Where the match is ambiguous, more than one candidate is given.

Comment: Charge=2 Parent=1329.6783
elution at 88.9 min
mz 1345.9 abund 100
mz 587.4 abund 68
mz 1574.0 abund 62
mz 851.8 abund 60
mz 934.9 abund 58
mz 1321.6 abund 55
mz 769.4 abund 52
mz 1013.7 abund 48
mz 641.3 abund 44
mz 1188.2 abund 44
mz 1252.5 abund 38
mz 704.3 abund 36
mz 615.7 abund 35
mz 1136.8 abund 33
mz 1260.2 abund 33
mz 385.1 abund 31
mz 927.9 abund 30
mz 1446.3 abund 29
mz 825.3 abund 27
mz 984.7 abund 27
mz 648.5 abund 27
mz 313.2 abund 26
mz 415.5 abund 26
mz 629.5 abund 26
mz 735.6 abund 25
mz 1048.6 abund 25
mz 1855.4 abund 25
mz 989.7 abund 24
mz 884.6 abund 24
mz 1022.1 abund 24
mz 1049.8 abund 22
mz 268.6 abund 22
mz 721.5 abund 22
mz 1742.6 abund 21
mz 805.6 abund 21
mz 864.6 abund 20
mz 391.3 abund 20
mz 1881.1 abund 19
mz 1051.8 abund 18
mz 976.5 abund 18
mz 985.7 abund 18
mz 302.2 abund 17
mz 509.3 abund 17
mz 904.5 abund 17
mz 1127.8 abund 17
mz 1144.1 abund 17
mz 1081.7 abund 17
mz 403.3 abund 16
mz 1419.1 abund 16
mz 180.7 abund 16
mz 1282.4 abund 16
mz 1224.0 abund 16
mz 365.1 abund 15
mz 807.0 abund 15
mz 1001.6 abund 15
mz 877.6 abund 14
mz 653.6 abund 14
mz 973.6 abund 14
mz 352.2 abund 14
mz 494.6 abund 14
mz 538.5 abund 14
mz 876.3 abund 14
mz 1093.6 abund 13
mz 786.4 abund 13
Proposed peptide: GQVSPTADQTTGAVSPLTAAAFGQNLR (strong)
Formula: C113H184N34O40
Theoretical neutral mass: 2657.3409 Da
Intensity explained: 21%
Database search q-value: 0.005
From protein: peptidylprolyl isomerase (DR_0071, Q9RY79)
Residues: 509-535
Protein's organism: Deinococcus radiodurans
Precursor neutral mass: 2657.342 Da
Identified fragments:
  587.4 y5
  641.3 b7
  805.6 y7
  876.3 y8
  884.6 b9
  1048.6 y10
  1144.1 y23(2+)
  1321.6 p-NH3(2+)
  1345.9 y13

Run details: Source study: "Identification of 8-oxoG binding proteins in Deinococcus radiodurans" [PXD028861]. The sample under study is from Deinococcus radiodurans R1 = ATCC 13939 = DSM 20539. The sample: strain: R1 (ATCC 13939); material: whole-cell lysate; genotype: wild type; treatment: 8-oxoG-modified RNA bait; medium: TGY; time: harvested at OD600 0.8; extract: RNA affinity pull-down eluate. The protein sample was treated with trypsin for digestion. These are HCD spectra. Fragments were measured at unit resolution, so match them within 0.5 m/z.